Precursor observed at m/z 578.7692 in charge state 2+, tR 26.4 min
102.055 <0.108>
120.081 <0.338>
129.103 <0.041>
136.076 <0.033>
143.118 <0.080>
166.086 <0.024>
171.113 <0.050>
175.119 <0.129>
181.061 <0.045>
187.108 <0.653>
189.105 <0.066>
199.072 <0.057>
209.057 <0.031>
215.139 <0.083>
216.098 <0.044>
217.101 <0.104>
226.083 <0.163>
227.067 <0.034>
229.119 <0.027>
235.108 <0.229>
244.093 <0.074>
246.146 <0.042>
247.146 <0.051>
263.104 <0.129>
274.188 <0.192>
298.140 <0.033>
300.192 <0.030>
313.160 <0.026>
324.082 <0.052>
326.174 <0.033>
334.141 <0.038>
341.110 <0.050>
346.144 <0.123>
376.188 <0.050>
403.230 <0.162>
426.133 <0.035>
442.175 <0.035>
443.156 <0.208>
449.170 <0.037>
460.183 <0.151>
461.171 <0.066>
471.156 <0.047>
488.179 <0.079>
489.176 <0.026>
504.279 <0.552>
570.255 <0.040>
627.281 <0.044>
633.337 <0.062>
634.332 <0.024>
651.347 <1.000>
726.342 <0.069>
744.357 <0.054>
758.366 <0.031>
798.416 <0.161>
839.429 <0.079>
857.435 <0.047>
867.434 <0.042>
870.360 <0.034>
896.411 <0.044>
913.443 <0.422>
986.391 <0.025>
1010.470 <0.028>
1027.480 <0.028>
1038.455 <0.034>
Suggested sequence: ENDFFTEVR
How sure: 0.99
Monoisotopic mass: 1155.5197 Da; Precursor error: +3.6 ppm; Matched intensity: 59%; Neutral mass: 1155.524 Da; Termini: one end was not made by the enzyme; Residues whose order the peaks leave open: none
Assignments: 651.347: y5 | 504.279: y4 | 913.443: y7 | 120.081: imm F | 235.108: int(DF-CO) | 274.188: y2 | 226.083: b2-H2O | 403.230: y3 | 798.416: y6 | 175.119: y1 | 263.104: int(DF) | 102.055: a1 | 488.179: b4-H2O | 244.093: b2 | 633.337: y5-H2O | 341.110: b3-H2O | 216.098: a2 | 896.411: y7-NH3 | 570.255: parent-NH3²⁺ | 227.067: b2-NH3 | 326.174: y5²⁺ | 1027.480: y8 | 229.119: int(EV)

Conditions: Experimental condition: organism: Desulfofundulus kuznetsovii; strain: TPOSR; material: cells; genotype: wild type; treatment: electron donor: lactate (control); dose: 20 mM; time: mid-exponential phase; setting: 55 °C. Proteins were digested with trypsin. For these measurements the instrument was Orbitrap Exploris 480 and fragmentation was done by HCD.